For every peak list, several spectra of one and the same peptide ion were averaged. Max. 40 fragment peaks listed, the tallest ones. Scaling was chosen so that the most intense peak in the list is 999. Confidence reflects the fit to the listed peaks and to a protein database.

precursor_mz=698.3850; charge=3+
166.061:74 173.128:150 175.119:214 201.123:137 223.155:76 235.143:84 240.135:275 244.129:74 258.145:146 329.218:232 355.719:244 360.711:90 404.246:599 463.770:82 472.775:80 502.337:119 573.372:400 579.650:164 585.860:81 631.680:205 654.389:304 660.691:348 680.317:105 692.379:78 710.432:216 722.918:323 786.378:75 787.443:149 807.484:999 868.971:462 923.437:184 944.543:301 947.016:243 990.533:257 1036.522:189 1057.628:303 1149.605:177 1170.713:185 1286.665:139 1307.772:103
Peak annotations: 175.12 = y1 +R; 502.34 = y4 +LLT; 573.37 = y5 +A; 710.43 = y6 +H; 355.72 = y6++; 807.48 = y7 +P; 404.25 = y7++; 944.54 = y8 +H; 472.78 = y8++; 1057.63 = y9 +L; 1170.71 = y10 +I; 585.86 = y10++; 1307.77 = y11 +H; 654.39 = y11++; 722.92 = y12++ +H; 787.44 = y13++ +E; 868.97 = y14++ +Y; 947.02 = y16++ +GV; 631.68 = y16+++; 990.53 = y17++ +S; 660.69 = y17+++; 201.12 = b2 +LS; 258.15 = b3 +G; 786.38 = b7; 923.44 = b8 +H; 1036.52 = b9 +I; 1149.61 = b10 +L; 1286.67 = b11 +H; 463.77 = y8-H2O++; 240.14 = b3-H2O; 173.13 = a2; 244.13 = int. SGV
What it could be: {"LSGVYEHHILHPHALLTR": "high"}
Matched intensity: 90%; Backbone bonds with an ion: 15 of 17; Protein match: Homoserine O-succinyltransferase (metAS, P07623); Residues whose order the peaks leave open: L15-T17

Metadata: Species of origin: Escherichia coli. Peptides were fragmented with HCD.